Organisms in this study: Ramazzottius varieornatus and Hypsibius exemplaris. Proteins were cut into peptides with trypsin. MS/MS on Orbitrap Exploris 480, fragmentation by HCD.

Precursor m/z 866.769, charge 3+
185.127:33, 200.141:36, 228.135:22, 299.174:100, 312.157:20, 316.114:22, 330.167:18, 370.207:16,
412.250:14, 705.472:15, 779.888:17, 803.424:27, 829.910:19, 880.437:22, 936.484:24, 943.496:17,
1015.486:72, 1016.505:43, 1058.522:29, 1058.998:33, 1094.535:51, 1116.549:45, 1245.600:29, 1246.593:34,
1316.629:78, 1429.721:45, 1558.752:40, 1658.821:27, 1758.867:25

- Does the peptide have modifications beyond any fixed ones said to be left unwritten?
  No, none.

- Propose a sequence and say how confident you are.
  LANLAEDITVEIAETPDHTYVQR
How sure: 99%
Could also be: none

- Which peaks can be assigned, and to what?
  b3 299.17, y11 1316.63, y8 1015.49, y12 1429.72, y9 1116.55, y13 1558.75, int(NL-CO) 200.14, y10 isotope 1246.59, b2 185.13, y10 1245.60, y18++ 1058.52, y6 803.42, y15 1758.87, y16++ 936.48, int(AED) 316.11, int(NL) 228.14, int(DIT-H2O) 312.16, int(DIT) 330.17, y13++ 779.89, b4 412.25

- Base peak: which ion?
  The ion at m/z 299.174 is b3, corresponding to the first 3 residues (LAN), charge 1+.

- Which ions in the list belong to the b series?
  b2, b3 and b4.